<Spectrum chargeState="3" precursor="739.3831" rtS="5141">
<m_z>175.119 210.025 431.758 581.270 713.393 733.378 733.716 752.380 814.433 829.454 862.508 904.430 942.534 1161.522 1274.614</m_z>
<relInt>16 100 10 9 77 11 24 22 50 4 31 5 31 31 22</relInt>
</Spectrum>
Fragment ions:
| m/z | ion |
|---|---|
| 713.393 | y_6 |
| 814.433 | y_7 |
| 1161.522 | b_10 |
| 942.534 | y_8 |
| 733.716 | prec-NH3+++ |
| 1274.614 | b_11 |
| 752.380 | b_13++ |
| 175.119 | y_1 |
| 733.378 | prec-H2O+++ |
| 581.270 | b_10++ |
| 904.430 | b_8 |
Call: GVQRENGYQEIKTPQVVDR 0.90
Elemental formula: C94H154N30O32
Monoisotopic mass: 2215.1345 Da
Explained intensity: 67%
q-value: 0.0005
Source protein: Threonine--tRNA ligase (thrS, Q88K27)
Measured neutral mass: 2215.127 Da

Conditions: The analysed material came from Pseudomonas putida KT2440. Recorded for this sample: strain: PaW85 (KT2440 isogenic); material: whole cells; genotype: truA deletion; medium: M9 glucose + casamino acids; time: mid-log phase. The sample was digested using trypsin. The instrument was LTQ Orbitrap XL.